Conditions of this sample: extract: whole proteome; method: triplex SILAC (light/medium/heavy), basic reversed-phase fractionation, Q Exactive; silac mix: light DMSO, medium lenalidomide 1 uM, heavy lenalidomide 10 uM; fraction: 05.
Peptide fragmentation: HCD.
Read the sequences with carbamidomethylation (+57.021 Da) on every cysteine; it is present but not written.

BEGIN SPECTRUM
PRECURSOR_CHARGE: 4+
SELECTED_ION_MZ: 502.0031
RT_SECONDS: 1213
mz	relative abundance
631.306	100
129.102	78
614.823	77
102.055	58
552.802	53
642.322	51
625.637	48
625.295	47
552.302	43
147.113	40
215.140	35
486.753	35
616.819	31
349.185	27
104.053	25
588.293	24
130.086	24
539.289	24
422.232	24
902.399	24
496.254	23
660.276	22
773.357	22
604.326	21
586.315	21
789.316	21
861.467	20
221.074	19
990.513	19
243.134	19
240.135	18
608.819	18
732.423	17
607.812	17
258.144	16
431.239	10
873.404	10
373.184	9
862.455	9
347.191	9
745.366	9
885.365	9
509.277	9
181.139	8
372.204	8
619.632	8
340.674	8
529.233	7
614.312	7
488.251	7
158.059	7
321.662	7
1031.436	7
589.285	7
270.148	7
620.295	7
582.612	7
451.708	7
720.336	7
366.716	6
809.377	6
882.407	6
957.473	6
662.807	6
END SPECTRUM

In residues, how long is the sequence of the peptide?
16 residues.

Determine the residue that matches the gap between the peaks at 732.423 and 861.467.
The peaks are 129.044 apart, matching glutamate (E) with residue mass 129.043.

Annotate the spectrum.
147.113 y1; 347.191 y3; 604.326 y5; 732.423 y6; 366.716 y6++; 861.467 y7; 431.239 y7++; 990.513 y8; 552.302 y9++; 616.819 y10++; 588.293 y14+++; 631.306 y15+++; 243.134 b2; 642.322 b5; 321.662 b5++; 773.357 b6; 902.399 b7; 451.708 b7++; 620.295 b15+++; 129.102 y1-H2O; 130.086 y1-NH3; 258.144 y2-H2O; 586.315 y5-H2O; 422.232 y7-H2O++; 486.753 y8-H2O++; 607.812 y10-H2O++; 625.295 b5-NH3; 885.365 b7-NH3; 215.140 a2; 745.366 a6; 529.233 internal EREN; 102.055 E immonium; 104.053 M immonium; 552.802 y9++ iso1

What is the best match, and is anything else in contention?
IERENMELEEKEKAEK (0.99)

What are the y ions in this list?
y1, y3, y5, y6, y7, y8, y9, y10, y14 and y15.

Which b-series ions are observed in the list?
b2, b5, b6, b7 and b15.